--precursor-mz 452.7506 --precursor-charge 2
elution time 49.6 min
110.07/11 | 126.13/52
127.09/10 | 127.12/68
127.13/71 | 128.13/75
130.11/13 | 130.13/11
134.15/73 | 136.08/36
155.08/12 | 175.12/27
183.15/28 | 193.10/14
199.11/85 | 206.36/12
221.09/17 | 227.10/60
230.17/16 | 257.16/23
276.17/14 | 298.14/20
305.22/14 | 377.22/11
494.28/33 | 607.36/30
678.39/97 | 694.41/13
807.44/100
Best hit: PEALGYVR (confident, 99%)
Modified residues: none; Chemical formula: C41H65N11O12; Calculated mass: 903.4814 Da; Explained intensity: 52%; Source protein: Tetratricopeptide repeat protein 7B (Ttc7b, E9Q6P5); Taxon: Mus musculus; Measured neutral mass: 903.487 Da
Ion assignments:
110.07/11 (?) | 126.13/52 (?)
127.09/10 (?) | 127.12/68 (?)
127.13/71 (?) | 128.13/75 (?)
130.11/13 (?) | 130.13/11 (?)
134.15/73 (?) | 136.08/36 (immonium Y)
155.08/12 (?) | 175.12/27 (y1)
183.15/28 (?) | 193.10/14 (internal-GY-CO)
199.11/85 (a2) | 206.36/12 (?)
221.09/17 (internal-GY) | 227.10/60 (b2)
230.17/16 (?) | 257.16/23 (y2-NH3)
276.17/14 (?) | 298.14/20 (b3)
305.22/14 (?) | 377.22/11 (?)
494.28/33 (y4) | 607.36/30 (y5)
678.39/97 (y6) | 694.41/13 (?)
807.44/100 (y7)

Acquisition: The sample was prepared from Mus musculus. Recorded for this sample: material: medial prefrontal cortex. Peptides were produced with trypsin as the protease. These spectra were measured on Orbitrap Fusion Lumos.